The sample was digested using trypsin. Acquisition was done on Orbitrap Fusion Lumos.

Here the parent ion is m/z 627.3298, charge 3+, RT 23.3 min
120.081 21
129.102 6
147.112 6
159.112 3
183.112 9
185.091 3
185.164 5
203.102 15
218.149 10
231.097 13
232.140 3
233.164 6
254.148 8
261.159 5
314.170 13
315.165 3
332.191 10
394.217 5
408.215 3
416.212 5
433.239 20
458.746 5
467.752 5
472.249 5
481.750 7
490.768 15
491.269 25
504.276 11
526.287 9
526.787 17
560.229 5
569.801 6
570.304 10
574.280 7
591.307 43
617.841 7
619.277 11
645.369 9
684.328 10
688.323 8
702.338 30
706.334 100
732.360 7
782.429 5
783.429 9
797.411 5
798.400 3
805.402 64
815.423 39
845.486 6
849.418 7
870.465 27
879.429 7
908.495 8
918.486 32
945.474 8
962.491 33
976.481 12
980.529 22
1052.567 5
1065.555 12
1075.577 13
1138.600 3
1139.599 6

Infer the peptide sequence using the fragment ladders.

The neutral mass of the precursor (m/z 627.3298, 3+) is 1878.968 Da.

y series read C-terminus first; origin at water plus a proton (19.018):
y1 147.112: +128.094 = K
y2 218.149: +71.037 = A
y3 332.191: +114.042 = N
y4 433.239: +101.048 = T
y5 504.276: +71.037 = A
y6 591.307: +87.031 = S
y7 706.334: +115.027 = D
y8 805.402: +99.068 = V
y9 918.486: +113.084 = L/I
y10 1065.555: +147.069 = F
Intact peptide (MH+) less the final y ion: 814.42 = a gap, left open

b ladder, starting at 1.007 for a proton, read from the N-terminus:
b2 231.097: +230.090 = a gap (could be E + T, or M + V, in either order)
b? 574.280: +343.183 = a gap, left open
b? 702.338: +128.058 = Q
b? 815.423: +113.085 = L/I
b? 962.491: +147.068 = F
b? 1075.577: +113.086 = L/I

Partial sequence: [gap 230.090][gap 343.183]QLFLVDSATNAK. Leu and Ile weigh the same, so both are written L.

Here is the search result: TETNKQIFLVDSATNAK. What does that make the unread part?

230.090 Da is TE, whose residues add up to 230.090.
343.183 Da is TNK, whose residues add up to 343.186.
Peptide mass: 1878.969 Da (calculated).

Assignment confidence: very strong, 99%
Identified fragments: {"immonium F": 120.08, "y1-H2O": 129.10, "y1": 147.11, "a2": 203.10, "y2": 218.15, "b2": 231.10, "int. IF-CO": 233.16, "int. IF": 261.16, "y3-NH3": 315.17, "y3": 332.19, "b7++": 408.22, "y4-NH3": 416.21, "y4": 433.24, "int. TNKQ": 472.25, "b8++": 481.75, "y5": 504.28, "b5": 574.28, "y6": 591.31, "b6-H2O": 684.33, "y7-H2O": 688.32, "b6": 702.34, "y7": 706.33, "b7-H2O": 797.41, "b7-NH3": 798.40, "y8": 805.40, "b7": 815.42, "y9": 918.49, "b8": 962.49, "y10": 1065.56, "b9": 1075.58}